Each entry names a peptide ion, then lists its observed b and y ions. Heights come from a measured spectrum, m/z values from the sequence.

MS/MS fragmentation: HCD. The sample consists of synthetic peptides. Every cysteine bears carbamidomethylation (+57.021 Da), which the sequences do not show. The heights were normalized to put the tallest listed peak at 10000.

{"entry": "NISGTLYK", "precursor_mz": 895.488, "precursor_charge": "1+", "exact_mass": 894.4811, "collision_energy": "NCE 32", "mz": [228.134, 310.176, 423.260, 473.235, 524.308, 581.329, 586.320, 668.361, 781.445], "intensity": [1873, 3398, 5654, 5635, 2573, 3813, 5371, 10000, 1809], "ion": ["b2", "y2", "y3", "b5", "y4", "y5", "b6", "y6", "y7"]}

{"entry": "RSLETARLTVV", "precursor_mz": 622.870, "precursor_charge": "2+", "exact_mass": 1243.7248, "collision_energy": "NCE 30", "mz": [118.086, 217.155, 244.140, 357.224, 407.730, 464.272, 486.267, 501.303, 514.796, 564.330, 587.315, 658.352, 759.472, 888.515, 1001.599, 1088.631], "intensity": [771, 1821, 1192, 426, 5669, 1538, 5532, 391, 3540, 10000, 938, 1006, 4351, 861, 1174, 4832], "ion": ["y1", "y2", "b2", "b3", "b7 2+", "b8 2+", "b4", "y9 2+", "b9 2+", "b10 2+", "b5", "b6", "y7", "y8", "y9", "y10"]}

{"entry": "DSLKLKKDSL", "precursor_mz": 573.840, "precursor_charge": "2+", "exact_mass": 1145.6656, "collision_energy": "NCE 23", "mz": [203.066, 219.134, 316.150, 334.161, 407.263, 416.269, 444.245, 462.256, 464.777, 472.811, 508.293, 516.327, 557.329, 590.351, 685.424, 703.435, 813.519, 831.530, 928.546, 944.614], "intensity": [1226, 1453, 663, 691, 1263, 2302, 802, 2861, 3848, 2856, 6484, 10000, 2710, 2959, 2021, 4941, 2217, 2556, 1598, 591], "ion": ["b2", "y2", "b3", "y3", "b7 2+", "y7 2+", "b4", "y4", "b8 2+", "y8 2+", "b9 2+", "y9 2+", "b5", "y5", "b6", "y6", "b7", "y7", "b8", "y8"]}